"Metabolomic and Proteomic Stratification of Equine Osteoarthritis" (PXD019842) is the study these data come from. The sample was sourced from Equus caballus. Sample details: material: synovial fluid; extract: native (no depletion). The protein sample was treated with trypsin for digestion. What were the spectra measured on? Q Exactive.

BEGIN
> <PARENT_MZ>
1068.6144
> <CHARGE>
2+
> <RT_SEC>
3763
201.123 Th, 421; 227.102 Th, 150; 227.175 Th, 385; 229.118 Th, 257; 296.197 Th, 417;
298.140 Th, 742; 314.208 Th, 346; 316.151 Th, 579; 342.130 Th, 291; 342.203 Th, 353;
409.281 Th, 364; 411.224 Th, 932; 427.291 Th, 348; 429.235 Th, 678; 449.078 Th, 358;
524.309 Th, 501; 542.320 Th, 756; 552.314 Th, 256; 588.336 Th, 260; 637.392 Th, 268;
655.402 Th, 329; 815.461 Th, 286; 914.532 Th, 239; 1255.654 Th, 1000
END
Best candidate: DLSLLILLPEDVGGLAQLEK, probability 0.90
PTMs: none; Calculated monoisotopic mass: 2135.2089 Da; Precursor error: +2.5 ppm; Intensity explained: 87%; Backbone bonds with an ion: 9 of 19; Order taken from the database: D1-L2, P9-D11, G13-L15, A16-K20
Interpreted peaks:
- a2+, 201.123
- PE internal, 227.102
- LL internal, 227.175
- b2+, 229.118
- LSL-H2O internal, 296.197
- b3-H2O+, 298.140
- LSL internal, 314.208
- b3+, 316.151
- PED internal, 342.130
- b4-H2O+, 411.224
- LSLL internal, 427.291
- b4+, 429.235
- b5-H2O+, 524.309
- b5+, 542.320
- y5+, 588.336
- b6-H2O+, 637.392
- b6+, 655.402
- y8+, 815.461
- y9+, 914.532
- y12+, 1255.654